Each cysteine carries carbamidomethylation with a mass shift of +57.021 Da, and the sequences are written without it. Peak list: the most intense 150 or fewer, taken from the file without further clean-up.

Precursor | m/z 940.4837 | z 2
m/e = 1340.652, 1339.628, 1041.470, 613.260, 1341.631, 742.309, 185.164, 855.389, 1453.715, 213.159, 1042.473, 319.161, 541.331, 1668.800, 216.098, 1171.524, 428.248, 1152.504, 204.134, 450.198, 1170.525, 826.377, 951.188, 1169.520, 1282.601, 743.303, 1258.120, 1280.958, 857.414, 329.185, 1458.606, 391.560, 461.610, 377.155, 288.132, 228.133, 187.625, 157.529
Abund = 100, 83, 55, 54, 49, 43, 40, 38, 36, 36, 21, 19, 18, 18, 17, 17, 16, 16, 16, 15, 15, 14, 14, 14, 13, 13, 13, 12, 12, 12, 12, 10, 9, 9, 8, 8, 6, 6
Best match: IVTNLGLQWLEYMDGK 99%
Mods: none; Theoretical neutral mass: 1878.9550 Da; Precursor error: -1.1 ppm; Matched intensity: 61%; Bond coverage: 12 of 15; Protein: Extracellular matrix organizing protein FRAS1 (FRAS1, Q86XX4)
Identified fragments:
185.164 a2
204.134 y2
213.159 b2
216.098 internal-TN
228.133 internal-NL
319.161 y3
428.248 b4
450.198 y4
541.331 b5
613.260 y5
742.309 y6
855.389 y7
1041.470 y8
1042.473 y8 isotope
1152.504 y9-NH3
1169.520 y9
1170.525 y9 isotope
1171.524 y9 2nd isotope
1282.601 y10
1339.628 y11

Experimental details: The sample comes from Homo sapiens. The sample: strain: HEK293T; material: virus-like particles; genotype: GAG-eDHFR bait; treatment: methotrexate-linked tamoxifen. enzyme=trypsin. Fragment ions were generated by HCD.